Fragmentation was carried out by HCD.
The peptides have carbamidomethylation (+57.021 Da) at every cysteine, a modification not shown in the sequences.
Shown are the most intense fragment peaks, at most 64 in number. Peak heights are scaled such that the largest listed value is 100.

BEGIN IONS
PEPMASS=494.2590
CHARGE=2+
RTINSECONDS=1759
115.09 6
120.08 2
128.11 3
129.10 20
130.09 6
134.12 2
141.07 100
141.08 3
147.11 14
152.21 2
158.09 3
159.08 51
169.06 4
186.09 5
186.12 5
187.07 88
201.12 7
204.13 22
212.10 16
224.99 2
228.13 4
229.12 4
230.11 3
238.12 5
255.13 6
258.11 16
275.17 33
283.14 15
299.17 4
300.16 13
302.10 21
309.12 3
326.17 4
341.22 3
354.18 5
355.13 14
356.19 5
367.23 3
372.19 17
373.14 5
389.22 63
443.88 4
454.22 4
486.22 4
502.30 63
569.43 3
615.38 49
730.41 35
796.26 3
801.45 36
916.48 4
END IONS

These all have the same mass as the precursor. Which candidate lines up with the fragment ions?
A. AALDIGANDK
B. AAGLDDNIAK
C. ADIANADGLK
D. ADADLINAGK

D
Matching b and y ions: 2 for A, 2 for B, 5 for C and 13 for D.

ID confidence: firm
Peak annotations: [(129.10, "y_1-H2O+"), (130.09, "y_1-NH3+"), (147.11, "y_1+"), (158.09, "internal NA-CO"), (159.08, "a_2+"), (169.06, "b_2-H2O+"), (186.09, "internal NA"), (186.12, "y_2-H2O+"), (187.07, "b_2+"), (201.12, "internal DL-CO"), (204.13, "y_2+"), (228.13, "internal IN"), (229.12, "internal DL"), (230.11, "a_3+"), (258.11, "b_3+"), (275.17, "y_3+"), (299.17, "internal INA"), (300.16, "internal ADL"), (302.10, "internal DAD"), (341.22, "internal LIN"), (355.13, "b_4-H2O+"), (356.19, "internal INAG"), (372.19, "y_4-NH3+"), (373.14, "b_4+"), (389.22, "y_4+"), (486.22, "b_5+"), (502.30, "y_5+"), (615.38, "y_6+"), (730.41, "y_7+"), (801.45, "y_8+"), (916.48, "y_9+")]